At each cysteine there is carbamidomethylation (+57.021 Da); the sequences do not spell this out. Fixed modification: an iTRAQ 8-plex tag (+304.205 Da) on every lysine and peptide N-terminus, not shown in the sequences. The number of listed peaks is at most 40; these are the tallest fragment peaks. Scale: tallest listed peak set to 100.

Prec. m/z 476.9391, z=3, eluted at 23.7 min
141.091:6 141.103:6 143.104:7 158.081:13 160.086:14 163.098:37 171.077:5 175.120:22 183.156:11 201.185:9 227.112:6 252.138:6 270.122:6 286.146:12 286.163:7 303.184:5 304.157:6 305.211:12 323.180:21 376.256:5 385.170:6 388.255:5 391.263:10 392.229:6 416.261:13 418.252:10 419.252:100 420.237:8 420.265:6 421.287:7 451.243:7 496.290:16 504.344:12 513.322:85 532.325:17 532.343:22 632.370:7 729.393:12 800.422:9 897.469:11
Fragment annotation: 175.12 is y_1 +R | 303.18 is y_2 +Q | 416.26 is y_3 +I | 513.32 is y_4 +P | 729.39 is y_6 +TD | 800.42 is y_7 +A | 897.47 is y_8 +P | 419.25 is b_1 +N | 532.34 is b_2 +L | 286.15 is y_2-NH3 | 496.29 is y_4-NH3 | 391.26 is a_1 | 504.34 is a_2
Top candidate: NLPATDPIQR 0.99
Precursor mass error: -5.9 ppm
Matched intensity: 56%
Cleavages seen: 8 of 9
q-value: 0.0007
Protein: Extracellular matrix protein 1 (ECM1, A0ABI7ZTE5)
Protein positions: 312-321
Observed mass: 1427.795 Da
Order taken from the database: T5-D6

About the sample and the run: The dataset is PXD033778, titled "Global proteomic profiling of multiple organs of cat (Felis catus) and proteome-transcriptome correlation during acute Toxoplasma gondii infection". Species: Felis catus. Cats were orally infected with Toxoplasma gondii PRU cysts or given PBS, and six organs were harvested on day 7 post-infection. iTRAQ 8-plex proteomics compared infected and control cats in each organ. Conditions of this sample: time: 7 days post-infection. Proteins were subjected to digestion with trypsin. Mass spectrometer: TripleTOF 5600.